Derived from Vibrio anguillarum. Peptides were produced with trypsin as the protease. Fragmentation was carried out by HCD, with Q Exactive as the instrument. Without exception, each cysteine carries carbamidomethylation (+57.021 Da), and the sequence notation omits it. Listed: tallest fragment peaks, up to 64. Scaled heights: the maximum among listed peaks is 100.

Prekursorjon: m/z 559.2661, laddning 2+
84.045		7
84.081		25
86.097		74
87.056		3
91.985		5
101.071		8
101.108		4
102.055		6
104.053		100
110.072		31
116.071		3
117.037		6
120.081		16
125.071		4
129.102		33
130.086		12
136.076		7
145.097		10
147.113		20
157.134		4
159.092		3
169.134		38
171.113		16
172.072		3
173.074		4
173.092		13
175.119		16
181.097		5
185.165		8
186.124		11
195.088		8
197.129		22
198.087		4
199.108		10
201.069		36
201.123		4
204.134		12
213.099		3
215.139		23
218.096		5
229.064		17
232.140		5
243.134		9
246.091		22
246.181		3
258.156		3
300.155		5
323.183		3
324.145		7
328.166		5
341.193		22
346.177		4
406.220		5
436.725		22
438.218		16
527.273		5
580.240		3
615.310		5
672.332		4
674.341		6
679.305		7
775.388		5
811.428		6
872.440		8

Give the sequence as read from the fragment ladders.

Charge 2+ and m/z 559.2661 put the neutral mass of the precursor at 1116.518 Da.

For the y series, read from the C-terminus and start from water plus a proton (19.018):
y1 147.113: +128.095 = K
y2 204.134: +57.021 = G
y3 341.193: +137.059 = H
y4 527.273: +186.080 = W
y5 674.341: +147.068 = F
y6 775.388: +101.047 = T
y7 872.440: +97.052 = P
Step from the final y ion to the whole peptide (MH+): 245.08 = a gap that fits M + N (order open)

These singly charged ions give only part of the sequence: <gap 245.08>PTFWHGK.

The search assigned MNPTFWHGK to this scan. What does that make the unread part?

The gap of 245.08 is MN, calculated 245.083.
Whole peptide: calculated 1116.517 Da, measured 1116.518.

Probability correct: 0.99
Matched peaks: K-NH3 immonium (84.081); N immonium (87.056); K immonium (101.108); M immonium (104.053); H immonium (110.072); F immonium (120.081); y1-H2O (129.102); y1-NH3 (130.086); y1 (147.113); W immonium (159.092); y2-H2O (186.124); y2 (204.134); a2 (218.096); b2-NH3 (229.064); b2 (246.091); y3-H2O (323.183); internal PTF-H2O (328.166); y3 (341.193); internal PTF (346.177); y7^2 (436.725); y4 (527.273); y5 (674.341); y6 (775.388); y7 (872.440)